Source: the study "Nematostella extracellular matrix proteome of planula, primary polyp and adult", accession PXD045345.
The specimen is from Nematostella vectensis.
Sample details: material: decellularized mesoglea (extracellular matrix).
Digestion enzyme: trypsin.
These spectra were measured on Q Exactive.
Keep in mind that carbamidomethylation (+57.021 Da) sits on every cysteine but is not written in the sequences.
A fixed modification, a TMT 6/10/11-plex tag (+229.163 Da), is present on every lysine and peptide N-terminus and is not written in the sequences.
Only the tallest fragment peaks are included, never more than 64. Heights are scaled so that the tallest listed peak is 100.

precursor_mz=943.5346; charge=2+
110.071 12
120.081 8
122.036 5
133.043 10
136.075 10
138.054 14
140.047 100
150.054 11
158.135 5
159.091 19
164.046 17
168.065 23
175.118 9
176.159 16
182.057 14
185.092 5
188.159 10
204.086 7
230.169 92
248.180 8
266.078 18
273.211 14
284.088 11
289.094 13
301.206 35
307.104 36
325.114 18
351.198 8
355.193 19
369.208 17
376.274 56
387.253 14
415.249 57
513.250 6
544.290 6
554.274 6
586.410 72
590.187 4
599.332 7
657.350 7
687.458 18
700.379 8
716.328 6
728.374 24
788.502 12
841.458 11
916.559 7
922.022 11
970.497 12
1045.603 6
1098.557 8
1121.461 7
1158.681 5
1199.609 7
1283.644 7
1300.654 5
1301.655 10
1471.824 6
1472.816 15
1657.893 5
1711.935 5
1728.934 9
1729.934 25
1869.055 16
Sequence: ANPSELEQTTPLK [99%]
Modified residues: only the fixed ones; Formula: C77[13C]8H142N18[15N]2O27; Calculated monoisotopic mass: 1885.0562 Da; Explained intensity: 45%; Source protein: VWFA domain-containing protein (NEMVEDRAFT_v1g207953, A7S7E3); Protein positions: 2721-2733; Residues whose order the peaks leave open: P3-S4, P11-L12
Annotated peaks:
376.27: y1
586.41: y3
687.46: y4
788.50: y5
916.56: y6
1045.60: y7
1158.68: y8
1471.82: y11
301.21: b1
415.25: b2
599.33: b4
728.37: b5
841.46: b6
970.50: b7
1098.56: b8
1199.61: b9
1300.65: b10
273.21: a1
387.25: a2
700.38: a5
230.17: whole tag